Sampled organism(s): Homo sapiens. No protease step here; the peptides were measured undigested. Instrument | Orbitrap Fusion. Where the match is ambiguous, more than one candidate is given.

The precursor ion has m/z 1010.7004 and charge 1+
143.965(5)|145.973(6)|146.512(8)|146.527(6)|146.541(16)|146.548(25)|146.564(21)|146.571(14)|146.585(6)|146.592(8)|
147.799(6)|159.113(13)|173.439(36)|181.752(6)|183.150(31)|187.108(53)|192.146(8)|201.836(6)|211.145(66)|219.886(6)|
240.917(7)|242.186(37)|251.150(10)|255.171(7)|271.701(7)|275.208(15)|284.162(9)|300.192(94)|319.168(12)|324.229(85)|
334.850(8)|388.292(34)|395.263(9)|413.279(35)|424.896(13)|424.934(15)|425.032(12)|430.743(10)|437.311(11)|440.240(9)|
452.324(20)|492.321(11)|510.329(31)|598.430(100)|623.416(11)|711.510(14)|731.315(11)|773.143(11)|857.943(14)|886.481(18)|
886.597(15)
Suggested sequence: SVILPILKK
Estimated confidence: 60%
Also possible: SVIIPIKKL - 40%
More than one peptide fits the precursor and some of the fragments.
Precursor neutral mass: 1009.693 Da
Ion assignments (best match): 159.11: a2, 183.15: int. LP-CO, 187.11: b2, 211.15: int. LP, 242.19: int. LK, 275.21: y2, 300.19: b3, 324.23: int. ILP, 388.29: y3, 395.26: b4-H2O, 413.28: b4, 437.31: int. ILPI, 452.32: int. PILK, 492.32: b5-H2O, 510.33: b5, 598.43: y5, 623.42: b6, 711.51: y6